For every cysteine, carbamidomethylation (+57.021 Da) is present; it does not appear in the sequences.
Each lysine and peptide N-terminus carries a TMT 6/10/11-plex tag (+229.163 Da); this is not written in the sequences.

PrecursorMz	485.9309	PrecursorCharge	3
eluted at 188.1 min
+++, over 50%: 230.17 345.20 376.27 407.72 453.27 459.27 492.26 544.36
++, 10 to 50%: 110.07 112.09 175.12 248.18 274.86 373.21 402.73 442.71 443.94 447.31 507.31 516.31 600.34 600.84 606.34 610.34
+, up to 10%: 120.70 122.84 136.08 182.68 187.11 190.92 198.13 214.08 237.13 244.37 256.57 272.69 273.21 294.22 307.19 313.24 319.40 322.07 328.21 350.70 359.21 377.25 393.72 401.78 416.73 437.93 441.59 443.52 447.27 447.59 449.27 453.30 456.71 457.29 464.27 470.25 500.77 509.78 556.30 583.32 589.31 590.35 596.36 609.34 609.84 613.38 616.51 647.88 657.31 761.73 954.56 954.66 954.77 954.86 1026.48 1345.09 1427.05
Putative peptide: DFPRS[+79.9663]PAK
Estimated confidence: almost certain, 99%
Other possibilities: n/a
PTMs: phosphorylation on S5
Chemical formula: C57[13C]8H105N14[15N]2O19P
Precursor error: +1.4 ppm
Explained intensity: 55%
Bonds covered: 7 of 7
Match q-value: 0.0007
Organism: Chlamydomonas reinhardtii
Precursor neutral mass: 1454.771 Da
Ion assignments: 112.09 is immonium R-NH3 | 230.17 is tag ion | 272.69 is y3^2 | 307.19 is y4-H3PO4^2 | 345.20 is b1 | 373.21 is b4^2 | 376.27 is y1 | 407.72 is b5-H3PO4^2 | 447.31 is y2 | 453.27 is parent-H3PO4^3 | 456.71 is b5^2 | 464.27 is a2 | 492.26 is b2 | 507.31 is y7-H3PO4^2 | 544.36 is y3 | 589.31 is b3 | 613.38 is y4-H3PO4

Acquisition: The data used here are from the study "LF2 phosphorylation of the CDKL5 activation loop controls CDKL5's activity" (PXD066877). Organism of origin: Chlamydomonas reinhardtii. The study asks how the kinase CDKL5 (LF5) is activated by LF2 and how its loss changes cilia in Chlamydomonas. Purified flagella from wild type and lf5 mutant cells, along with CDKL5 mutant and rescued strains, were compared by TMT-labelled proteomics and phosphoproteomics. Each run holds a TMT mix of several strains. Conditions of this sample: method: TMT 6-plex, Q Exactive Plus. Proteolysis: trypsin. Fragmentation was done with HCD.